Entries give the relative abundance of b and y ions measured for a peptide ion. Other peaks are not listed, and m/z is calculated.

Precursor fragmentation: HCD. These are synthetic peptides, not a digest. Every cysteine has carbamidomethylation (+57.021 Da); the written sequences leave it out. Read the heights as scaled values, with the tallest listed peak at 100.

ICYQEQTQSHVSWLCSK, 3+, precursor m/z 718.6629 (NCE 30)
147.113 : 29 "y1"
234.145 : 33 "y2"
274.122 : 100 "b2"
394.175 : 68 "y3"
507.260 : 38 "y4"
508.753 : 9 "y8(2+)"
666.822 : 14 "y11(2+)"
693.339 : 14 "y5"
780.371 : 62 "y6"
795.372 : 38 "y13(2+)"
859.402 : 30 "y14(2+)"
879.439 : 29 "y7"
940.933 : 96 "y15(2+)"
1016.498 : 15 "y8"
1020.949 : 29 "y16(2+)"
1103.530 : 35 "y9"
1332.636 : 11 "y11"

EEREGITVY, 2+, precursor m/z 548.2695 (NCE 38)
182.081 : 100 "y1"
259.092 : 2 "b2"
281.150 : 18 "y2"
301.132 : 1 "b5(2+)"
408.198 : 2 "b7(2+)"
415.194 : 13 "b3"
544.236 : 6 "b4"
601.258 : 32 "b5"
714.342 : 44 "b6"
815.389 : 88 "b7"
837.446 : 2 "y7"
914.458 : 17 "b8"

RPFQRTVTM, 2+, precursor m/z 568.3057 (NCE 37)
150.058 : 21 "y1"
251.106 : 40 "y2"
254.161 : 10 "b2"
343.198 : 21 "b5(2+)"
368.195 : 3 "y6(2+)"
393.722 : 13 "b6(2+)"
401.230 : 8 "b3"
443.256 : 9 "b7(2+)"
490.255 : 8 "y8(2+)"
493.780 : 22 "b8(2+)"
529.288 : 18 "b4"
735.382 : 11 "y6"
882.450 : 25 "y7"
979.503 : 100 "y8"

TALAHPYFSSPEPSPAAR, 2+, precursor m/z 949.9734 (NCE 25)
173.092 : 2 "b2"
175.119 : 4 "y1"
286.176 : 7 "b3"
357.213 : 5 "b4"
414.246 : 3 "y4"
494.272 : 66 "b5"
591.325 : 2 "b6"
598.331 : 15 "y6"
703.341 : 6 "y13(2+)"
754.388 : 4 "b7"
771.870 : 26 "y14(2+)"
807.389 : 9 "y15(2+)"
824.426 : 10 "y8"
863.931 : 10 "y16(2+)"
899.450 : 2 "y17(2+)"
901.457 : 5 "b8"
911.458 : 5 "y9"
988.489 : 4 "b9"
998.490 : 9 "y10"
1075.521 : 3 "b10"
1145.559 : 8 "y11"
1301.616 : 8 "b12"
1308.622 : 5 "y12"
1405.675 : 100 "y13"
1542.734 : 7 "y14"
1613.771 : 2 "y15"

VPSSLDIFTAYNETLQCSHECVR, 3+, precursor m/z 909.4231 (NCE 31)
175.119 : 30 "y1"
197.128 : 38 "b2"
274.187 : 9 "y2"
284.160 : 16 "b3"
350.663 : 7 "y5(2+)"
371.193 : 14 "b4"
394.179 : 7 "y6(2+)"
434.218 : 38 "y3"
474.195 : 16 "y7(2+)"
484.277 : 8 "b5"
538.224 : 5 "y8(2+)"
563.261 : 45 "y4"
594.766 : 16 "y9(2+)"
599.304 : 41 "b6"
645.290 : 17 "y10(2+)"
700.320 : 38 "y5"
709.811 : 9 "y11(2+)"
712.388 : 18 "b7"
766.833 : 24 "y12(2+)"
787.352 : 46 "y6"
848.364 : 40 "y13(2+)"
859.456 : 9 "b8"
883.883 : 47 "y14(2+)"
934.407 : 61 "y15(2+)"
947.382 : 93 "y7"
1007.941 : 99 "y16(2+)"
1031.541 : 17 "b10"
1064.483 : 38 "y17(2+)"
1075.441 : 100 "y8"
1121.996 : 44 "y18(2+)"
1178.538 : 23 "y19(2+)"
1188.525 : 44 "y9"
1194.604 : 9 "b11"
1222.054 : 18 "y20(2+)"
1265.570 : 33 "y21(2+)"
1289.573 : 46 "y10"
1314.097 : 11 "y22(2+)"
1418.615 : 21 "y11"
1437.690 : 3 "b13"
1532.658 : 35 "y12"
1695.721 : 25 "y13"
1766.758 : 12 "y14"
1867.806 : 6 "y15"

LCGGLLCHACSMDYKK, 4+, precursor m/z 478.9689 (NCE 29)
147.113 : 80 "y1"
219.639 : 27 "y3(2+)"
274.122 : 33 "b2"
275.208 : 11 "y2"
388.165 : 14 "b4"
438.271 : 35 "y3"
471.542 : 19 "y11(3+)"
501.249 : 15 "b5"
528.244 : 10 "y13(3+)"
553.298 : 42 "y4"
570.252 : 32 "y9(2+)"
600.595 : 51 "y15(3+)"
650.268 : 98 "y10(2+)"
684.339 : 18 "y5"
706.810 : 100 "y11(2+)"
763.352 : 12 "y12(2+)"
771.371 : 13 "y6"
791.862 : 26 "y13(2+)"
820.373 : 18 "y14(2+)"
931.401 : 11 "y7"
1002.438 : 14 "y8"

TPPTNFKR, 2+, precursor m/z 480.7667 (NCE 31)
175.119 : 18 "y1"
199.108 : 15 "b2"
381.716 : 22 "y6(2+)"
430.243 : 67 "y7(2+)"
564.325 : 7 "y4"
665.373 : 10 "y5"
762.426 : 100 "y6"
859.478 : 2 "y7"

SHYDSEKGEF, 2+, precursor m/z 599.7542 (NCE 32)
166.086 : 10 "y1"
225.098 : 100 "b2"
295.129 : 1 "y2"
352.150 : 1 "y3"
388.162 : 18 "b3"
406.177 : 1 "y7(2+)"
424.183 : 1 "b7(2+)"
452.693 : 4 "b8(2+)"
480.245 : 13 "y4"
503.188 : 10 "b4"
517.215 : 17 "b9(2+)"
556.238 : 17 "y9(2+)"
590.221 : 4 "b5"
609.288 : 3 "y5"
696.320 : 9 "y6"
719.263 : 9 "b6"
811.347 : 12 "y7"
847.358 : 4 "b7"
904.380 : 3 "b8"
974.410 : 29 "y8"
1033.422 : 3 "b9"
1111.469 : 1 "y9"